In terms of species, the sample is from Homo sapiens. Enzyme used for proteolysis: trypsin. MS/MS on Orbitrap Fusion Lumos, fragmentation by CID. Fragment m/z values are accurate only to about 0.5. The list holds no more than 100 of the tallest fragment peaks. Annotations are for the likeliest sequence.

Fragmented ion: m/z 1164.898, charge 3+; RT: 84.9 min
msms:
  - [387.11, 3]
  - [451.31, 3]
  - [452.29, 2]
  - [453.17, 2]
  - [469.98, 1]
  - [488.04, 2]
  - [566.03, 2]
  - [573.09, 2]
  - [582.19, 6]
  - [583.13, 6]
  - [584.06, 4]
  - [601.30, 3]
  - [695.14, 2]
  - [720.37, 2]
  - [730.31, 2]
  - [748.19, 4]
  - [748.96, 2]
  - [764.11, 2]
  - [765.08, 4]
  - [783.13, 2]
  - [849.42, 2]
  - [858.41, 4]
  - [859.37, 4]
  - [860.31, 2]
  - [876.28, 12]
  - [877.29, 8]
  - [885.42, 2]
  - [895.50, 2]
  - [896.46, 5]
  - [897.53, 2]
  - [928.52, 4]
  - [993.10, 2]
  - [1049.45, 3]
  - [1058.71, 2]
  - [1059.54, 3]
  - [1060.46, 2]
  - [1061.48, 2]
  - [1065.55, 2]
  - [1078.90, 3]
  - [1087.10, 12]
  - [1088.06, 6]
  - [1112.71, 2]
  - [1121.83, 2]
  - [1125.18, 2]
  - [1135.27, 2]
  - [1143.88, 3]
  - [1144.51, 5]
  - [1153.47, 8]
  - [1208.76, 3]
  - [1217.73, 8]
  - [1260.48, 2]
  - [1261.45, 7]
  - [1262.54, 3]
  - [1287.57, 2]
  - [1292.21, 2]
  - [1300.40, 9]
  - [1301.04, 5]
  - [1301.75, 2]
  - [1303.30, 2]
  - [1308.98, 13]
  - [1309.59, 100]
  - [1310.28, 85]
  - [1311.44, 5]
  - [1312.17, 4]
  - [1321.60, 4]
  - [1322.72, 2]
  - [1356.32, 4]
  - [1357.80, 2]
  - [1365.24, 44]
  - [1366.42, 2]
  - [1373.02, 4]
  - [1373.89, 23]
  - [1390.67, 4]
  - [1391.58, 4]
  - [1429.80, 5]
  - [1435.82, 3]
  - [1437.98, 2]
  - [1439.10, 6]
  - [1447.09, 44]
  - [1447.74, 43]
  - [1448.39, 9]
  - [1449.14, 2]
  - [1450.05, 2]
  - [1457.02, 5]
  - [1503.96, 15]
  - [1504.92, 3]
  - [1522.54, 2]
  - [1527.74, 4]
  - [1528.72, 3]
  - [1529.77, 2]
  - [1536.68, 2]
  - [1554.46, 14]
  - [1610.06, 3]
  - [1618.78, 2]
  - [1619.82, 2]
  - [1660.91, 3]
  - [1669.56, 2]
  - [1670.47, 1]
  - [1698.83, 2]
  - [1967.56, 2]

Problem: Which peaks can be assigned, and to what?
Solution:
y1+	451.31
y2+	582.19
y5+	896.46
y6+	1059.54
y8+	1261.45
y10+	1527.74
y14++	928.52
y17++	1087.10
y21++	1309.59
y22++	1373.02
b3+	387.11
b5+	601.30
b6+	748.19
b7+	876.28
b7-H2O+	858.41
y21-H2O++ or y21-NH3++	1300.40
y23++ or b26-H2O++	1447.09
b7+ iso1	877.29
y5+ iso1	897.53
y8+ iso1	1262.54
y10+ iso1	1528.72

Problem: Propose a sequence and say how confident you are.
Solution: C[Carbamidomethyl]PETLFQPSFIGMESAGIHETTYNSIMK[TMTpro], probability 0.99

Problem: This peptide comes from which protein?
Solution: Actin, alpha skeletal muscle (ACTA1, P68133), residues 259 to 286; the same sequence is also encoded elsewhere (other genes: 3).

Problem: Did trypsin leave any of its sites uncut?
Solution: There are none.

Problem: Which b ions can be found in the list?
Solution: b3, b5, b6 and b7.